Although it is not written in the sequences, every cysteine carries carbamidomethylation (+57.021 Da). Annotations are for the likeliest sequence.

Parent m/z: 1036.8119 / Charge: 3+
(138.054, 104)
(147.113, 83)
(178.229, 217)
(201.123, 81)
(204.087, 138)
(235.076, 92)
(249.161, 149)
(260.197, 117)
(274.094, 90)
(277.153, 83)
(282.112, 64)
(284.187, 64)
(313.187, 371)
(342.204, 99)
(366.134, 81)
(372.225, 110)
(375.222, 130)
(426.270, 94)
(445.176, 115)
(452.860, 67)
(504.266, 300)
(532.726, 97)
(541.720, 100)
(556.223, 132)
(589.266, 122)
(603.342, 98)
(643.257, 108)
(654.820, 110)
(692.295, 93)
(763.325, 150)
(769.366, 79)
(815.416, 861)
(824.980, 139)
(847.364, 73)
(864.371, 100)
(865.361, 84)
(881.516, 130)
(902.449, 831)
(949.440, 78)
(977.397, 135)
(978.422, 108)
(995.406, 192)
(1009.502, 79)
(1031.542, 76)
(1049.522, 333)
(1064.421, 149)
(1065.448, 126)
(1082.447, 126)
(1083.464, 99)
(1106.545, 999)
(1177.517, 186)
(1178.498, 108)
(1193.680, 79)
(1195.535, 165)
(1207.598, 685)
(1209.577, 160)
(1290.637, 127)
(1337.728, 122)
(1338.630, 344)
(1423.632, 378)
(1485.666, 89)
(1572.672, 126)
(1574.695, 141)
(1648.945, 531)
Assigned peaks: y1 at 147.113, y2 at 260.197, y3 at 375.222, y4 at 504.266, y5 at 603.342, y7 at 815.416, y8 at 902.449, y9 at 1049.522, y10 at 1106.545, y11 at 1207.598, y12 at 1338.630, y13 at 1485.666, y14 at 1572.672, b2 at 277.153, b6 at 692.295, b7 at 763.325, b8 at 864.371, b9 at 995.406, b10 at 1082.447, b11 at 1195.535, b13 at 1423.632, b8-17 at 847.364, b9-18 at 977.397, b10-18 at 1064.421, b11-18 at 1177.517, b11-17 at 1178.498, a2 at 249.161, int. SI at 201.123, int. SM(ox) at 235.076, int. ILD at 342.204, int. PDVED at 556.223
Putative IDs:
#1 YLGDQDATMSILDISM(ox)MTGFSPDVEDLK (confidence 95%)
Modified residues: oxidation on M16
Molecular formula: C133H210N30O49S3
Monoisotopic mass: 3107.4025 Da
Backbone bonds with an ion: 21 of 27

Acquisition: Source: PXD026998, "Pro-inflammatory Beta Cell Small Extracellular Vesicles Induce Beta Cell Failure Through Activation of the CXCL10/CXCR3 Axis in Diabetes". organism=Mus musculus. The sample: strain: MIN6; material: small extracellular vesicles from beta cells; treatment: pro-inflammatory cytokines. The digest was prepared with trypsin. Instrument and fragmentation method: Orbitrap Fusion Lumos, HCD.